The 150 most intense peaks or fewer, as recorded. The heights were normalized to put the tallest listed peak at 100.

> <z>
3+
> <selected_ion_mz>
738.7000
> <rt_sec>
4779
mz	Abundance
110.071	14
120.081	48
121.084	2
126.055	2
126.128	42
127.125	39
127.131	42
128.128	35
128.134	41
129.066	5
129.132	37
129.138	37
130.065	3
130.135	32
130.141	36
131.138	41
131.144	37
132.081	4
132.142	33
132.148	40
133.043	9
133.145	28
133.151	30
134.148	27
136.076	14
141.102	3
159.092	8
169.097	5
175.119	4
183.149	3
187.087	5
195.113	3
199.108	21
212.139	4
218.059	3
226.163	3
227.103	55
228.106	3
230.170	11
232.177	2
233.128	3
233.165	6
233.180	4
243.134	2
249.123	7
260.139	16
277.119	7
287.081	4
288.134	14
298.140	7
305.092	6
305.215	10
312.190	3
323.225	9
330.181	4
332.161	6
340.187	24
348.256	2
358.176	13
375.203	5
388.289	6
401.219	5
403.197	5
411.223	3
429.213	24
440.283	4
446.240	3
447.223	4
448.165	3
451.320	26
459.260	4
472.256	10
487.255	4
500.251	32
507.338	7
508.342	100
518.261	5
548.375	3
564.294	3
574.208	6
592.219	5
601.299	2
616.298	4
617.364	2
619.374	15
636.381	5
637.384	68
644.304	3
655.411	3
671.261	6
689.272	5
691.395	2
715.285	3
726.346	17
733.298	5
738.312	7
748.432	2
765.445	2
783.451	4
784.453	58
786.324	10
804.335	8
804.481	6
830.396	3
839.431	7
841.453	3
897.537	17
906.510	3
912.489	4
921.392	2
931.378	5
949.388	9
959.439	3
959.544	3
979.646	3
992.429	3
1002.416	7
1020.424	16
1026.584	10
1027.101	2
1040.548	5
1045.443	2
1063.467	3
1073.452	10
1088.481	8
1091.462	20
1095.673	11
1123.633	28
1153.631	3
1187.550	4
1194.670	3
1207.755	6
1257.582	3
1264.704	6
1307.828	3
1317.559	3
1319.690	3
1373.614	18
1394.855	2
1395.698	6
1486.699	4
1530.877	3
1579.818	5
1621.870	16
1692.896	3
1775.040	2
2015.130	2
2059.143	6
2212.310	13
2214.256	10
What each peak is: {"451.320": "y1 +K(tmtpro)", "226.163": "y1^2", "508.342": "y2 +G", "637.384": "y3 +E", "784.453": "y4 +F", "897.537": "y5 +L", "1026.584": "y6 +E", "1123.633": "y7 +P", "1194.670": "y8 +A", "288.134": "b2 +TW", "448.165": "b3 +C(cam)", "592.219": "b5 +GS", "689.272": "b6 +P", "786.324": "b7 +P", "949.388": "b8 +Y", "1020.424": "b9 +A", "1091.462": "b10 +A", "1317.559": "b12 +PE", "619.374": "y3-18", "1692.896": "y13-17", "574.208": "b5-18", "671.261": "b6-18", "931.378": "b8-18", "1002.416": "b9-18", "1073.452": "b10-18", "260.139": "a2", "921.392": "a8", "992.429": "a9", "1063.467": "a10", "141.102": "int. AP-28", "169.097": "int. AP", "195.113": "int. PP", "199.108": "int. PE-28", "218.059": "int. C(cam)G", "227.103": "int. PE", "243.134": "int. EL", "249.123": "int. FE-28", "277.119": "int. FE", "287.081": "int. C(cam)GS-18", "298.140": "int. APE", "305.092": "int. C(cam)GS", "332.161": "int. PYA", "340.187": "int. PEL", "358.176": "int. PPY", "403.197": "int. PYAA", "411.223": "int. APEL", "429.213": "int. PPYA", "447.223": "int. LFEG", "487.255": "int. PELF", "500.251": "int. PPYAA", "616.298": "int. PELFE", "120.081": "immonium F", "133.043": "immonium C(cam)", "136.076": "immonium Y", "159.092": "immonium W", "305.215": "cleaved tag", "126.128": "reporter ion", "127.125": "reporter ion", "127.131": "reporter ion", "128.128": "reporter ion", "128.134": "reporter ion", "129.132": "reporter ion", "129.138": "reporter ion", "130.135": "reporter ion", "130.141": "reporter ion", "131.138": "reporter ion", "131.144": "reporter ion", "132.142": "reporter ion", "132.148": "reporter ion", "133.145": "reporter ion", "133.151": "reporter ion", "134.148": "reporter ion", "121.084": "immonium F M+1", "228.106": "int. PE M+1"}
Shortlist:
1) TWC(cam)GSPPYAAPELFEGK(tmtpro) [very strong]
Theoretical neutral mass: 2213.0788 Da
Error: -0.3 ppm
Share of listed intensity explained: 78%
Backbone bonds with an ion: 14 of 16
Source protein: Serine/threonine-protein kinase SIK3 (Sik3, M0RD40)
Location: 221-237
Species: Rattus norvegicus
Neutral mass: 2213.078 Da
Stretches of unproven order: T1-W2, G4-S5

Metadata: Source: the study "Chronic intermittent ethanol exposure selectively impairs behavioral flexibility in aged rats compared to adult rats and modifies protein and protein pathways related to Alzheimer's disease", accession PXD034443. Sample origin: Rattus norvegicus. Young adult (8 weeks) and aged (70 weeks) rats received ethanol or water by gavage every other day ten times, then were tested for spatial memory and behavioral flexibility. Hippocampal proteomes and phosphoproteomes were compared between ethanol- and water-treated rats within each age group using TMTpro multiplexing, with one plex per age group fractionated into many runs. Sample conditions: material: hippocampus; time: young adult (8 weeks old at start); tmt mix: ethanol gavage and water gavage rats; fraction: 20. Enzyme: trypsin. Which instrument? Q Exactive HF.